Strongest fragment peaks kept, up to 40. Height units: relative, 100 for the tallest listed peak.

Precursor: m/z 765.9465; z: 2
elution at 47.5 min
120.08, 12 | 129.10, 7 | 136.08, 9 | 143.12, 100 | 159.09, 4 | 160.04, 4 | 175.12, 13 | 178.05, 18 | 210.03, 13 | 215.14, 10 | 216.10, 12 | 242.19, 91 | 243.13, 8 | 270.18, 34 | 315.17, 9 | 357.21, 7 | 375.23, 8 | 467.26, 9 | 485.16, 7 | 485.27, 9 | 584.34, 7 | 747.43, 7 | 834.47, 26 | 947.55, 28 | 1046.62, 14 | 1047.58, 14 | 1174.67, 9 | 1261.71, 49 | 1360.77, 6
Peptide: (+57.02)-LVSQVISSLTASLR
Confidence: moderate
Other candidates: -
Labelled peaks:
120.08, 12 ? | 129.10, 7 ? | 136.08, 9 ? | 143.12, 100 a1 | 159.09, 4 ? | 160.04, 4 ? | 175.12, 13 y1 | 178.05, 18 ? | 210.03, 13 ? | 215.14, 10 LT internal | 216.10, 12 SQ internal | 242.19, 91 a2 | 243.13, 8 ? | 270.18, 34 b2 | 315.17, 9 VSQ internal | 357.21, 7 b3 | 375.23, 8 y3 | 467.26, 9 b4-H2O | 485.16, 7 ? | 485.27, 9 b4 | 584.34, 7 b5 | 747.43, 7 y7 | 834.47, 26 y8 | 947.55, 28 y9 | 1046.62, 14 y10 | 1047.58, 14 ? | 1174.67, 9 y11 | 1261.71, 49 y12 | 1360.77, 6 y13

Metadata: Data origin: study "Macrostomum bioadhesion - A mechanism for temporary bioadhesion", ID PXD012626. Biological source: Macrostomum lignano. Conditions of this sample: strain: DV1; material: adhesive footprints. The peptides result from digestion with trypsin. Spectra from Q Exactive, fragmentation method HCD.